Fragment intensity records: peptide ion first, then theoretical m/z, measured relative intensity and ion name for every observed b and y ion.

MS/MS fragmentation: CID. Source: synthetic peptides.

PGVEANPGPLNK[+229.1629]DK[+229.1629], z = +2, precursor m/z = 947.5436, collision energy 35
376.276	22 = y1
383.193	3 = b4
454.230	8 = b5
491.303	3 = y2
568.273	14 = b6
615.385	6 = y7++
663.911	47 = y8++
665.325	5 = b7
702.396	1 = b12++
720.932	16 = y9++
722.347	3 = b8
756.451	27 = y10++
759.909	6 = b13++
819.400	1 = b9
820.972	6 = y11++
848.561	5 = y3
870.506	14 = y12++
899.017	4 = y13++
932.484	4 = b10
962.604	7 = y4
1046.526	1 = b11
1075.688	2 = y5
1172.740	16 = y6
1229.762	12 = y7
1326.815	100 = y8
1403.784	4 = b12
1440.858	10 = y9
1511.895	5 = y10
1518.811	38 = b13
1740.006	4 = y12

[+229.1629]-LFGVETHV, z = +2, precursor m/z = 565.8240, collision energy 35
255.145	14 = y2
343.254	3 = b1
356.193	19 = y3
485.235	13 = y4
490.323	3 = b2
507.285	100 = b7++
547.344	6 = b3
641.325	2 = y6
646.413	9 = b4
775.455	45 = b5
788.394	4 = y7
876.503	59 = b6

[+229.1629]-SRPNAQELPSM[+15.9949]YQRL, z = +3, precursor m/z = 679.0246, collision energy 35
506.772	100 = b7++
563.314	83 = b8++
728.874	17 = b11++
910.445	33 = y7

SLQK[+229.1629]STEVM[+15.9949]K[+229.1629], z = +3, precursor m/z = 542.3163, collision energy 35
201.123	6 = b2
262.159	10 = y2++
311.693	23 = y3++
329.182	6 = b3
343.724	26 = b4++
376.276	67 = y1
387.240	9 = b5++
426.739	19 = y5++
437.763	23 = b6++
470.255	25 = y6++
502.285	36 = b7++
523.311	100 = y2
551.819	12 = b8++
622.380	75 = y3
625.337	23 = b9++
648.883	38 = y7++
686.440	17 = b4
712.913	12 = y8++
751.422	62 = y4
773.472	10 = b5
852.470	10 = y5
874.520	13 = b6
939.502	7 = y6
1003.562	12 = b7
1102.631	1 = b8

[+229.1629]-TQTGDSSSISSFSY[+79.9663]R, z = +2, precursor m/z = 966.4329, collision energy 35
331.218	6 = b1
418.149	2 = y2
459.276	26 = b2
470.202	1 = y7++
505.181	5 = y3
560.324	8 = b3
617.346	6 = b4
652.249	8 = y4
658.264	2 = y11++
686.774	3 = y12++
732.373	100 = b5
737.298	1 = y13++
739.281	10 = y5
801.328	3 = y14++
819.405	8 = b6
826.313	19 = y6
906.437	12 = b7
939.397	28 = y7
993.469	9 = b8
1026.429	9 = y8
1106.553	15 = b9
1113.461	6 = y9
1193.585	7 = b10
1200.493	67 = y10
1280.617	5 = b11
1315.520	4 = y11
1372.542	7 = y12
1427.685	4 = b12
1473.589	6 = y13
1514.717	3 = b13
1757.747	4 = b14